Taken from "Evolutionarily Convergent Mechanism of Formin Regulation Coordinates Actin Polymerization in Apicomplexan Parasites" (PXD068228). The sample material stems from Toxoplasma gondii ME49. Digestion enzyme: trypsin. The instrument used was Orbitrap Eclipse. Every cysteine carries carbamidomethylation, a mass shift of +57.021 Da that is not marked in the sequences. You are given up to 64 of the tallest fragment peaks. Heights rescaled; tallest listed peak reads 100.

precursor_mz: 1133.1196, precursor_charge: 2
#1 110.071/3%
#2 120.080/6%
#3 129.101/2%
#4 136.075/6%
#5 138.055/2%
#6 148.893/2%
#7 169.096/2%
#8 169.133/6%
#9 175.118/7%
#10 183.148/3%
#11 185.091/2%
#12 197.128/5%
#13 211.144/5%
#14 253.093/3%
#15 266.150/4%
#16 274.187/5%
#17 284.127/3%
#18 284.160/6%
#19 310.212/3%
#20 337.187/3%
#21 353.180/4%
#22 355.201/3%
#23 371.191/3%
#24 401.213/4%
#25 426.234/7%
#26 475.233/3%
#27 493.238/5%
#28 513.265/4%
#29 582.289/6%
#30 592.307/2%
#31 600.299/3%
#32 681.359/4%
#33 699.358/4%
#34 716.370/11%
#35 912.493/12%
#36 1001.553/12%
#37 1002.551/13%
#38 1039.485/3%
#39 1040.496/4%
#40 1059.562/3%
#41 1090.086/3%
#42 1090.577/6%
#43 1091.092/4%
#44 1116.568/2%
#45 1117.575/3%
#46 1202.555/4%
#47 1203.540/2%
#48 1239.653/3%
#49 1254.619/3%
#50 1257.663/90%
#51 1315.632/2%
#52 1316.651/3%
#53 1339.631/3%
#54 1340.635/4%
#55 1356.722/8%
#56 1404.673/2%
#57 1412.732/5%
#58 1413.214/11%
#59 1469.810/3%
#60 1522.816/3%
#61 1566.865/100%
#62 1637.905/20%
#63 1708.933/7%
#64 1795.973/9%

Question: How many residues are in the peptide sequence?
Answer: Its length is 22 residues.

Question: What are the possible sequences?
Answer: VSSPVSAAPLVPTFPVPFAPER 95%

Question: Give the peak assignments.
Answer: imm(F) at 120.080; b2-H2O at 169.096; int PV-CO at 169.133; y1 at 175.118; int PL-CO at 183.148; int SP at 185.091; int PV at 197.128; int PL at 211.144; int SPV-H2O at 266.150; int SPV at 284.160; int PLV at 310.212; b4-H2O at 353.180; b4 at 371.191; y3 at 401.213; int PVSAA at 426.234; b8-H2O at 681.359; b8 at 699.358; y6 at 716.370; y8 at 912.493; y9 at 1059.562; y11-H2O at 1239.653; y11 at 1257.663; y12 at 1356.722; y13 at 1469.810; y14 at 1566.865; y15 at 1637.905; y16 at 1708.933; y17 at 1795.973

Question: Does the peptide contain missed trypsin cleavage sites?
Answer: There are none.

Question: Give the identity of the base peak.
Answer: The ion at m/z 1566.865 is y14, corresponding to the last 14 residues (PLVPTFPVPFAPER), charge 1+.